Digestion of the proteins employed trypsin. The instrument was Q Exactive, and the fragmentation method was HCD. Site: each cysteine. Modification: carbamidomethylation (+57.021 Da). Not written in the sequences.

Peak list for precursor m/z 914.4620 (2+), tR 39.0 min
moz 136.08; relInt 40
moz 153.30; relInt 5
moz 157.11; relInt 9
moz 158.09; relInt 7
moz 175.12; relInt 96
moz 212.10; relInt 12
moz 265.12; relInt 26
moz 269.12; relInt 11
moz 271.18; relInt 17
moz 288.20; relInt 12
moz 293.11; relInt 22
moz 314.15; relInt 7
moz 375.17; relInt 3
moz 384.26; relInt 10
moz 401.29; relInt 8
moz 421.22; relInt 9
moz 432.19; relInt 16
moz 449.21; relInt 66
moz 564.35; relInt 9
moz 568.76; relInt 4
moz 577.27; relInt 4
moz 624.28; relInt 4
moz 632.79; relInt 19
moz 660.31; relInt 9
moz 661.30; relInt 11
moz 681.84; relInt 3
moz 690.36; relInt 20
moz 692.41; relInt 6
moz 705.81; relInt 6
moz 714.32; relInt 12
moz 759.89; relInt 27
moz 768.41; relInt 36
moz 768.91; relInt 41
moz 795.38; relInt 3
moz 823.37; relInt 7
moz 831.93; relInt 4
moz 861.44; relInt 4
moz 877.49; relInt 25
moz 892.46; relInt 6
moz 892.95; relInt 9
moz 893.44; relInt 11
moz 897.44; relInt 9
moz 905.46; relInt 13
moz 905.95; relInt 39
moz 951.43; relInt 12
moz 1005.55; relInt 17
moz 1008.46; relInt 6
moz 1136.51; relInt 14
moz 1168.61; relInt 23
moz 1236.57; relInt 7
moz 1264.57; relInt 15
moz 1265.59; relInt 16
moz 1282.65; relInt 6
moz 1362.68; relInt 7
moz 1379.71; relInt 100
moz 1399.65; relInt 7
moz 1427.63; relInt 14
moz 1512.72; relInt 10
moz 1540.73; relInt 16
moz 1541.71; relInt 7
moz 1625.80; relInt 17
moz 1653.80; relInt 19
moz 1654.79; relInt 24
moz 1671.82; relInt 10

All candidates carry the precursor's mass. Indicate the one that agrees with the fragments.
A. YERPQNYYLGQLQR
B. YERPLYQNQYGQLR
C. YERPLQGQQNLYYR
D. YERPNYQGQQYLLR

The answer is YERPNYQGQQYLLR, option D.

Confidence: 0.99
Fragment ions: 1379.71 [y11]; 175.12 [y1]; 449.21 [b3]; 768.91 [y12²⁺ 13C]; 136.08 [imm. Y]; 905.95 [precursor-NH3²⁺]; 768.41 [y12²⁺]; 759.89 [y12-NH3²⁺]; 265.12 [a2]; 877.49 [y7]; 1168.61 [y9]; 293.11 [b2]; 690.36 [y11²⁺]; 1653.80 [b13]; 632.79 [b10²⁺]; 1625.80 [a13]; 1005.55 [y8]; 271.18 [y2-NH3]; 1540.73 [b12]; 432.19 [b3-NH3]; 1264.57 [b10]; 1136.51 [b9]; 1427.63 [b11]; 905.46 [precursor-H2O²⁺]; 714.32 [b11²⁺]; 951.43 [b7]; 288.20 [y2]; 212.10 [int(PN)]; 384.26 [y3-NH3]; 1512.72 [a12]; 421.22 [a3]; 660.31 [b5]; 157.11 [y1-H2O]; 564.35 [y4]; 401.29 [y3]; 314.15 [int(QGQ)]; 1399.65 [a11]; 158.09 [y1-NH3]; 1236.57 [a10]; 1362.68 [y11-NH3]; 823.37 [b6]; 705.81 [b11-NH3²⁺]; 692.41 [y5]; 1282.65 [y10]; 1008.46 [b8]; 568.76 [b9²⁺]; 624.28 [b10-NH3²⁺]; 375.17 [int(PNY)]; 681.84 [y11-NH3²⁺]; 795.38 [a6]